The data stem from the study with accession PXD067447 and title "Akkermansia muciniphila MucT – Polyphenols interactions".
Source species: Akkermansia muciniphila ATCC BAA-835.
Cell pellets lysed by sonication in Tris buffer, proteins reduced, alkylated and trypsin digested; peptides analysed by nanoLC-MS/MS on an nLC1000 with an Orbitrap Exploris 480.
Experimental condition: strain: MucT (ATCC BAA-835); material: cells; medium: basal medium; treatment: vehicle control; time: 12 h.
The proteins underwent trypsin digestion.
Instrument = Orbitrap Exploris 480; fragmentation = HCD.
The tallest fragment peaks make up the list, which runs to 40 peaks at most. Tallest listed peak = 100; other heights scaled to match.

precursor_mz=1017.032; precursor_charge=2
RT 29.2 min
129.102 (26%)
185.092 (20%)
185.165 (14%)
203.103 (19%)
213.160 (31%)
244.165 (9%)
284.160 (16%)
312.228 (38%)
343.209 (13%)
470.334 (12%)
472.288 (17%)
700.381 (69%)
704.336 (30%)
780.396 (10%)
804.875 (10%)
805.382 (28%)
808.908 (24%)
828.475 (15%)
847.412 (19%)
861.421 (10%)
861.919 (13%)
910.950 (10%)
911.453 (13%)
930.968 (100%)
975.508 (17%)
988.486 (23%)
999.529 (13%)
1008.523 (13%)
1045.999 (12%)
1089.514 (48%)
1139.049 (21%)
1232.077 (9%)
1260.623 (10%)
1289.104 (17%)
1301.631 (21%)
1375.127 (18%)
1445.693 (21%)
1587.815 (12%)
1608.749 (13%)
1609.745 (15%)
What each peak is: [(343.209, "y(3)"), (847.412, "y(7)"), (975.508, "y(8)"), (1301.631, "y(11)"), (1445.693, "y(13)"), (1608.749, "y(14)"), (804.875, "y(14)^2"), (861.421, "y(15)^2"), (910.950, "y(16)^2"), (213.160, "b(2)"), (312.228, "b(3)"), (185.165, "a(2)"), (1008.523, "precursor-17^2"), (861.919, "y(15)^2 13C"), (911.453, "y(16)^2 13C"), (1609.745, "y(14) 13C")]
Candidate sequences:
1) VIVIYGSPNDKPFMEPAR, fairly high, 90%
Mods: none | Molecular formula: C93H145N23O26S | Monoisotopic mass: 2032.0452 Da | Intensity explained: 32% | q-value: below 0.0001 | From protein: N5-carboxyaminoimidazole ribonucleotide mutase (purE, B2ULR5) | Measured neutral mass: 2032.049 Da | Order not shown by the fragments: V1-I2, G6-S7, P8-D10, P12-E15, P16-R18